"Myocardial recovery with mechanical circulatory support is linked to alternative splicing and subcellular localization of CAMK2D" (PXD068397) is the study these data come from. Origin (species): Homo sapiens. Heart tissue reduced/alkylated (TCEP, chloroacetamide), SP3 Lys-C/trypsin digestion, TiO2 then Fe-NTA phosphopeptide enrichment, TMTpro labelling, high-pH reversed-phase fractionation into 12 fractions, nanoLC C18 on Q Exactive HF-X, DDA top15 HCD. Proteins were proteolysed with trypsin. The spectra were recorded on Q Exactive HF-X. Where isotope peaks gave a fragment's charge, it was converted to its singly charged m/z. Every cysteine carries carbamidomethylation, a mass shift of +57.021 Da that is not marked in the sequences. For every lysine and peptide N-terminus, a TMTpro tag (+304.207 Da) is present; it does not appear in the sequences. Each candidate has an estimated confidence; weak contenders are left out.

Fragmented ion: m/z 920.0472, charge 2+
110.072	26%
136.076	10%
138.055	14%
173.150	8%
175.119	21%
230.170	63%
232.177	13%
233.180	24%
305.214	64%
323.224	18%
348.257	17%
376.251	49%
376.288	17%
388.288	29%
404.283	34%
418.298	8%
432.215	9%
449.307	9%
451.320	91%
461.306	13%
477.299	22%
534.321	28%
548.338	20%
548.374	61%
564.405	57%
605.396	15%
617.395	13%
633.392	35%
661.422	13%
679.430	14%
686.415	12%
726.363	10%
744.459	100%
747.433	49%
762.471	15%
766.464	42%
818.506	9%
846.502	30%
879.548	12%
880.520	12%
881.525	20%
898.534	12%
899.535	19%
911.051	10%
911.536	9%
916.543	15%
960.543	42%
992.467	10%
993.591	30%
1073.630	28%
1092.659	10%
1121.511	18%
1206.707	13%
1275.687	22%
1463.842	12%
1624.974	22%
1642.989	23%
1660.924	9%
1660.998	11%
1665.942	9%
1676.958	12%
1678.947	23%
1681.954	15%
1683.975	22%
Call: ATGVNVNISDLK (near certain)
Elemental formula: C68[13C]14H141N17[15N]4O25 | Share of listed intensity explained: 47% | Bonds covered: 11 of 11 | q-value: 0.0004 | Organism: Homo sapiens | Neutral mass: 1838.080 Da
Ions assigned: {"intact tag": 305.214, "a1": 348.257, "b1": 376.251, "a2": 449.307, "y1": 451.320, "b2": 477.299, "b3": 534.321, "y2": 564.405, "a4": 605.396, "b4": 633.392, "y3-H2O": 661.422, "y3": 679.430, "b5": 747.433, "y4": 766.464, "a6": 818.506, "b6": 846.502, "y5": 879.548, "precursor-NH3++": 911.536, "b7": 960.543, "y6": 993.591, "b8": 1073.630, "y7": 1092.659, "y8": 1206.707, "b10": 1275.687, "y11": 1463.842}